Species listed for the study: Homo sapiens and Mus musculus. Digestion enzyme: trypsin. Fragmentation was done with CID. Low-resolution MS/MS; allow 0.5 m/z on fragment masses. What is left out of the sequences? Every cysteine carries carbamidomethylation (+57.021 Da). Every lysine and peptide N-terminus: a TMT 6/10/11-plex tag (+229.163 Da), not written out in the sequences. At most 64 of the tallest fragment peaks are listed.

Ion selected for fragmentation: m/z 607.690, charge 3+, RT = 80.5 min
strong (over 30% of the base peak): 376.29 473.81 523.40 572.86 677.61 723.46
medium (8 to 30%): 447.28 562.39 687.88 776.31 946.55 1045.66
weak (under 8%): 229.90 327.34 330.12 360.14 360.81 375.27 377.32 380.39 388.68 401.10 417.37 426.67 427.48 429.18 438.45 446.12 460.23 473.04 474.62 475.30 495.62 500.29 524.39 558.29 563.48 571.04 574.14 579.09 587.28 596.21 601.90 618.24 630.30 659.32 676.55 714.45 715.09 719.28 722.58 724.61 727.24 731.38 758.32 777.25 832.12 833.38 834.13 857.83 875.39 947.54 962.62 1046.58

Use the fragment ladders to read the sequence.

Precursor neutral mass is 1820.048 Da (m/z 607.690, charge state 3+).

The y ladder begins at 19.018 (water plus a proton) and is read from the C-terminus:
y1 376.29: +357.27 = K(+229.16)
y2 447.28: +70.99 = A
y3 562.39: +115.11 = D
y4 677.61: +115.22 = D
y5 776.31: +98.70 = V
y6 875.39: +99.08 = V
Between the last y ion and the whole peptide (MH+): 945.67 = a gap, left open

b series read N-terminus first; origin at a proton (1.007):
b ion 719.28: +718.27 = a gap, left open
b ion 833.38: +114.10 = N
b ion 946.55: +113.17 = L/I
b ion 1045.66: +99.11 = V

Combined: [gap 718.27]NLVVDDAK. These steps give only the mass of each gap. Leu and Ile weigh the same, so both are written L.

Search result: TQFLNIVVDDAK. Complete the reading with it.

718.27: [TMT6plex]-TQFL, 718.422 by calculation
The peptide's calculated mass is 1820.045 Da.

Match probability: 0.99
Annotated peaks:
* 376.29 = y1
* 377.32 = y1 13C
* 388.68 = y5++
* 438.45 = y6++
* 447.28 = y2
* 473.81 = b6++
* 523.40 = b7++
* 562.39 = y3
* 563.48 = y3 13C
* 572.86 = b8++
* 630.30 = b9++
* 659.32 = y4-H2O
* 677.61 = y4
* 687.88 = b10++
* 719.28 = b4
* 723.46 = b11++
* 758.32 = y5-H2O
* 776.31 = y5
* 777.25 = y5 13C
* 833.38 = b5
* 875.39 = y6
* 946.55 = b6
* 947.54 = b6 13C
* 1045.66 = b7
* 1046.58 = b7 13C